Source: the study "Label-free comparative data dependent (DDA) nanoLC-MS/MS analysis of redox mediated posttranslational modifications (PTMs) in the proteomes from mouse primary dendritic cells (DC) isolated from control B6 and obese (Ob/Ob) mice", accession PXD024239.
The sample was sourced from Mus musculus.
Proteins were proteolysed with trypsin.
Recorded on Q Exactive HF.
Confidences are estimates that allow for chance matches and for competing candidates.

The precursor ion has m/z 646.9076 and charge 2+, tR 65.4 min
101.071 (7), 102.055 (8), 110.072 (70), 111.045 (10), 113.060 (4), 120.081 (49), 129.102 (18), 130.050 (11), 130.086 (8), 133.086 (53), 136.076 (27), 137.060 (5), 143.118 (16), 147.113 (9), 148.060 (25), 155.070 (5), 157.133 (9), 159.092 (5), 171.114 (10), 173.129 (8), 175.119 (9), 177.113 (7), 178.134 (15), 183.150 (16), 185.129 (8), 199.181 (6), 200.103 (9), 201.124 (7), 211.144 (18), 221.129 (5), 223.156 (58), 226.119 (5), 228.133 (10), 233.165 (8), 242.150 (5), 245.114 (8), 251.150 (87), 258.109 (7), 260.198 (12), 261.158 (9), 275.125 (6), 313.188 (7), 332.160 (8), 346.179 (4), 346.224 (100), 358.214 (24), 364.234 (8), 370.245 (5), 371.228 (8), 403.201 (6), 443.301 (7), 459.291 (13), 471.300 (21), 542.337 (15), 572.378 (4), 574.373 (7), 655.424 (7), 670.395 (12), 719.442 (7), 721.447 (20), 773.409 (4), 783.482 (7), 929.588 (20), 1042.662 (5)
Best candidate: HLLPLFLAQLK, almost certain
Modifications: none | Chemical formula: C64H105N15O13 | Calculated mass: 1291.8016 Da | Explained intensity: 68% | Observed mass: 1291.801 Da | Termini: one end was not made by the enzyme | Order taken from the database: H1-L2, P4-L5, A8-Q9
Peaks accounted for: 101.071 (Q immonium), 110.072 (H immonium), 120.081 (F immonium), 129.102 (y1-H2O), 130.086 (y1-NH3), 147.113 (y1), 157.133 (internal-LA-CO), 183.150 (internal-LP-CO), 185.129 (internal-LA), 200.103 (internal-AQ), 211.144 (internal-LP), 223.156 (a2), 233.165 (internal-LF-CO), 242.150 (internal-QL), 251.150 (b2), 260.198 (y2), 261.158 (internal-LF), 313.188 (internal-LAQ), 346.224 (b3-H2O), 358.214 (internal-PLF), 364.234 (b3), 370.245 (y3-H2O), 371.228 (y3-NH3), 459.291 (y4), 471.300 (internal-LPLF), 542.337 (internal-PLFLA), 572.378 (y5), 574.373 (b5), 670.395 (internal-PLFLAQ), 719.442 (y6), 721.447 (b6), 929.588 (y8), 1042.662 (y9)